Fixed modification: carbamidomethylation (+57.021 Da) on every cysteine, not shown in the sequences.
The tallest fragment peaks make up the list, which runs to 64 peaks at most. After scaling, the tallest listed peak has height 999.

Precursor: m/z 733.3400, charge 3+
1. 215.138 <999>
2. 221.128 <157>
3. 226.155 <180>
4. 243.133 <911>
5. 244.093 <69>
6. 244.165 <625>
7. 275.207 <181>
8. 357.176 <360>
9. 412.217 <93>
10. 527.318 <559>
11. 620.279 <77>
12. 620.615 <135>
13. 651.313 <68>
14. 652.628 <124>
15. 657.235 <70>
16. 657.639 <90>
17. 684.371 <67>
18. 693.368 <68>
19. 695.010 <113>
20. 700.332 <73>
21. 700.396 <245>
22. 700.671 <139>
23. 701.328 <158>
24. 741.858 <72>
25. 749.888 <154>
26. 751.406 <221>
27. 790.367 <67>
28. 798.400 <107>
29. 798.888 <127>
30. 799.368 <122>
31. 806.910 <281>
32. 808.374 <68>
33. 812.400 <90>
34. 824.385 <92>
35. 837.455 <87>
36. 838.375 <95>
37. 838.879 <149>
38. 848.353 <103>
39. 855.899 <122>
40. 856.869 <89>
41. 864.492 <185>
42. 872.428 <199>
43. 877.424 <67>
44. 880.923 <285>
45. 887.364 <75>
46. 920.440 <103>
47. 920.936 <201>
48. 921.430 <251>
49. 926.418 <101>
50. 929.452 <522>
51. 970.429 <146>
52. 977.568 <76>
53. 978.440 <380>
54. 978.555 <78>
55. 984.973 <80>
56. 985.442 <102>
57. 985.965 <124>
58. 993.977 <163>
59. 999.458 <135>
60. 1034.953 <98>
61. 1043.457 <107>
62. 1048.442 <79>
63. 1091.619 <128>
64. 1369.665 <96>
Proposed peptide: LENMNNS(ph)SHNLLSHPSVPK - 0.60; else LENMNNSS(ph)HNLLSHPSVPK - 0.35
Same sequence; the site is what is uncertain.
Precursor neutral mass: 2196.998 Da
Peak assignments for the leading candidate: [(215.138, "a2"), (243.133, "b2"), (244.165, "y2"), (527.318, "y5"), (929.452, "y17-98^2"), (978.440, "y17^2"), (357.176, "b3"), (806.910, "y15-98^2"), (751.406, "y7"), (872.428, "y16-98^2"), (864.492, "y8"), (226.155, "y2-18"), (993.977, "y18-98^2"), (749.888, "y14-98^2"), (1091.619, "y10"), (652.628, "y17^3"), (855.899, "y15^2"), (978.555, "y9 isotope"), (977.568, "y9"), (741.858, "y13^2"), (244.093, "internal-EN"), (790.367, "y14-17^2")]

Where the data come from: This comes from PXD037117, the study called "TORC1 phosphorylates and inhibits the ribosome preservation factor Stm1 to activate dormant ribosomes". Species in the dataset: Saccharomyces cerevisiae and Homo sapiens. Conditions of this sample: extract: phosphopeptides (Fe(III)-IMAC enrichment). The instrument was Orbitrap Fusion Lumos.